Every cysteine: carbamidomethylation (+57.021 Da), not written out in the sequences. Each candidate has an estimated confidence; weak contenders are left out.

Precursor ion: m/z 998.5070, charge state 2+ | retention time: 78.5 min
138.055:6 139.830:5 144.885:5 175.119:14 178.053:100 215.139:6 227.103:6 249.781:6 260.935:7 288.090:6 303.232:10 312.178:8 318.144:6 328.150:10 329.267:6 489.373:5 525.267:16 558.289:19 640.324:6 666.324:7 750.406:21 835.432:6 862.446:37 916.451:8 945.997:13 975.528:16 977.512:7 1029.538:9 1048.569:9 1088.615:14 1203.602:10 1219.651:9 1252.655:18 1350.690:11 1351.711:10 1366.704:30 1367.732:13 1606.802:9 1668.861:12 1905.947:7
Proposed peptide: PETPGYVGFANLPNQVHR
Probability: 99%
Modifications: none
Elemental formula: C90H134N26O26
Share of listed intensity explained: 22%
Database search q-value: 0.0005
Taxon: Homo sapiens
Measured neutral mass: 1994.999 Da
Residues the ladder does not order: P1-E2, P4-Y6, G8-F9, A10-L12, P13-V16
Fragment assignments: y6+ 750.406; y11+ 1252.655; y1+ 175.119; y15+ 1668.861; b3+ 328.150; y12+ 1351.711; y9+ 1048.569; y2+ 312.178; int(PGY) 318.144; b2+ 227.103

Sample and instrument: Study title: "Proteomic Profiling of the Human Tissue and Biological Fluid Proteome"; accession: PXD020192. organism=Homo sapiens. Sample details: material: frontal cortex; clinical group: normal. The sample was digested using trypsin. Measured on Q Exactive HF (HCD).